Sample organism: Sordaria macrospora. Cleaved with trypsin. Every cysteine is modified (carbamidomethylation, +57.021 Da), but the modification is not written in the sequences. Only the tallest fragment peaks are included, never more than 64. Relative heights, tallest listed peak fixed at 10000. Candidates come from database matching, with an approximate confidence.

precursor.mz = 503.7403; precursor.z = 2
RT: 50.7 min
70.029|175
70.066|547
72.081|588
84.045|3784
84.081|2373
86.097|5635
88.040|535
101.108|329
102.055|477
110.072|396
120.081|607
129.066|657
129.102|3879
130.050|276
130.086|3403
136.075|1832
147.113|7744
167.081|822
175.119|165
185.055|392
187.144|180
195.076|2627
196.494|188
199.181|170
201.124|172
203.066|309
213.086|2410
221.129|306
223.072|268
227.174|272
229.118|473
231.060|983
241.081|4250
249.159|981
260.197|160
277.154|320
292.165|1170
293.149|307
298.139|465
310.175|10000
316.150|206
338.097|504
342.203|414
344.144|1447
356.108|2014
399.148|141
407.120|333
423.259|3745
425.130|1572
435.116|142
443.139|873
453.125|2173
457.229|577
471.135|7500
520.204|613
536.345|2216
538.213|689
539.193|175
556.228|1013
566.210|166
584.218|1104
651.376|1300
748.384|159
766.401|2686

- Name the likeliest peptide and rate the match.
  [-17.0265]-QEDDLLYK - very strong, 99%

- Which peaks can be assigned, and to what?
  y1 147.113
y2 310.175
y3 423.259
y4 536.345
y5 651.376
y6 766.401
b2 241.081
b3 356.108
b4 471.135
b5 584.218
y1-H2O 129.102
y1-NH3 130.086
y2-H2O 292.165
y2-NH3 293.149
y6-H2O 748.384
b2-H2O 223.072
b3-H2O 338.097
b4-H2O 453.125
b5-H2O 566.210
a1 84.045
a2 213.086
a4 443.139
a5 556.228
int(LL-CO) 199.181
int(DL-CO) 201.124
int(DD-CO) 203.066
int(LL) 227.174
int(DL) 229.118
int(DD) 231.060
int(LY-CO) 249.159
int(LY) 277.154
int(DLL) 342.203
int(DDL) 344.144
int(DDLL) 457.229
imm K-NH3 84.081
imm L/I 86.097
imm D 88.040
imm K 101.108
imm E 102.055
imm Y 136.075

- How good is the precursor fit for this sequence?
  The theoretical value, m/z 503.7400, yields a relative error of +0.6 ppm.

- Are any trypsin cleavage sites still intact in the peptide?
  Missed cleavages: none.